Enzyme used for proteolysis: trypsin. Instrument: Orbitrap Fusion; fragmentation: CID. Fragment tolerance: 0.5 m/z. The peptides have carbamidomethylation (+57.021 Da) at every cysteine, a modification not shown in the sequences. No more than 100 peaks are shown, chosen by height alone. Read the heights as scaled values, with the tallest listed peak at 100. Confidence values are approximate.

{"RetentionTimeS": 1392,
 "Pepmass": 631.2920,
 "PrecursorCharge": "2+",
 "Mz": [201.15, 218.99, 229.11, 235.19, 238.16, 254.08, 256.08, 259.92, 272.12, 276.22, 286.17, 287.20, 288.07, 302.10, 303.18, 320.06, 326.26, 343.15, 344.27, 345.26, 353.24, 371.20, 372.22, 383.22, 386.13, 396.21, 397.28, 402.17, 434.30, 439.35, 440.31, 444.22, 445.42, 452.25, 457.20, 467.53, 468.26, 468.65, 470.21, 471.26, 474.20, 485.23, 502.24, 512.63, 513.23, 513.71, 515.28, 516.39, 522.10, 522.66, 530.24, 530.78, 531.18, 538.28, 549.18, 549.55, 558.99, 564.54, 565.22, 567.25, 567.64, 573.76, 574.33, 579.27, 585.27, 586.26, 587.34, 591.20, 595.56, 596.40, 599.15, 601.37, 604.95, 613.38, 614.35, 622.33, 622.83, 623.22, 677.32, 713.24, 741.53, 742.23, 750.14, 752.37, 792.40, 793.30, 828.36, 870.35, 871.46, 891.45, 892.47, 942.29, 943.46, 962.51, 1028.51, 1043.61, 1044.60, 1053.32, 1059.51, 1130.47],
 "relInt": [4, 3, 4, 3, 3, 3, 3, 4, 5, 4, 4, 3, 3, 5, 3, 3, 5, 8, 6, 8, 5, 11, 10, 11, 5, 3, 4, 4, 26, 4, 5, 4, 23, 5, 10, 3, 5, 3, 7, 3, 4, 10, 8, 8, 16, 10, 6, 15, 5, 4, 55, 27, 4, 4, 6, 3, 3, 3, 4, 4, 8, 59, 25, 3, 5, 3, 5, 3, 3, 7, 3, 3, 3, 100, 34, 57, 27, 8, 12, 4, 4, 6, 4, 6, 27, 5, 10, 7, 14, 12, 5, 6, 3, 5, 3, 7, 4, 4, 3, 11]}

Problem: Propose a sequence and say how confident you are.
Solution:
#1 DSPAVDKDMQR | very high, 99%

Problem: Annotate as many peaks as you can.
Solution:
303.18 y2
434.30 y3
549.18 y4
677.32 y5
792.40 y6
891.45 y7
962.51 y8
530.24 y9²⁺
573.76 y10²⁺
371.20 b4
470.21 b5
585.27 b6
828.36 b8
286.17 y2-NH3
353.24 b4-H2O
452.25 b5-H2O
567.25 b6-H2O
272.12 a3
343.15 a4
622.33 precursor-H2O²⁺
471.26 b5 M+1
793.30 y6 M+1
892.47 y7 M+1

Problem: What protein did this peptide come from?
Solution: MIR domain-containing protein (AB1Y20_006454, A0AB34IY65), residues 1266 to 1276.